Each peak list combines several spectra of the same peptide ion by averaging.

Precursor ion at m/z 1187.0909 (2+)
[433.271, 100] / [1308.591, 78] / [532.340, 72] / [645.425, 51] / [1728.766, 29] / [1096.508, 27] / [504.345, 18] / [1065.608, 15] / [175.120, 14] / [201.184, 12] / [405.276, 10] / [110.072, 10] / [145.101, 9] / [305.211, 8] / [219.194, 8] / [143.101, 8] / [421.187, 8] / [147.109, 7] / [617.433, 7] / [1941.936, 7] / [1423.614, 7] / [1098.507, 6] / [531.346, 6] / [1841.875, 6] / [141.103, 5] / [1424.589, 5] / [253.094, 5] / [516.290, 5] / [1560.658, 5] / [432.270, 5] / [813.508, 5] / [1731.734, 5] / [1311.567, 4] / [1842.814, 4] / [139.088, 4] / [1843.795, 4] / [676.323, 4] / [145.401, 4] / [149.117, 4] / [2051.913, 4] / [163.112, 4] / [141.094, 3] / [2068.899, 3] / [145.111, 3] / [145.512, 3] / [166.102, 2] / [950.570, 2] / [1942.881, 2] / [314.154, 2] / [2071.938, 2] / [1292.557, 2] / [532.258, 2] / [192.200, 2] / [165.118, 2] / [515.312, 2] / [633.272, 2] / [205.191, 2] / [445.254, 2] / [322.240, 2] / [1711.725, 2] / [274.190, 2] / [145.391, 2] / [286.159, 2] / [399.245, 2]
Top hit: [iTRAQ8plex]-QVLPAHDPDC[Carbamidomethyl]FLC[Carbamidomethyl]AGNVR
How sure: firm
Chemical formula: C95[13C]7H161N30[15N]O30S2
Bond coverage: 12 of 17
Taxon: Escherichia coli
Stretches of unproven order: P4-A5, P8-D9, C10-L12, G15-N16
Ions assigned: 110.072 = imm(H); 175.120 = y1; 253.094 = internal HD; 274.190 = y2; 305.211 = whole tag; 405.276 = a1; 421.187 = internal C[Carbamidomethyl]FL; 433.271 = b1; 445.254 = y4; 504.345 = a2; 515.312 = b2-NH3; 516.290 = y5; 532.340 = b2; 617.433 = a3; 633.272 = internal PDC[Carbamidomethyl]FL; 645.425 = b3; 676.323 = y6; 813.508 = b5; 950.570 = b6; 1065.608 = b7; 1096.508 = y9; 1308.591 = y11; 1423.614 = y12; 1560.658 = y13; 1711.725 = y15-NH3; 1728.766 = y15; 1841.875 = y16

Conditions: The sample analysed here came from Escherichia coli. Ion dissociation was performed by HCD.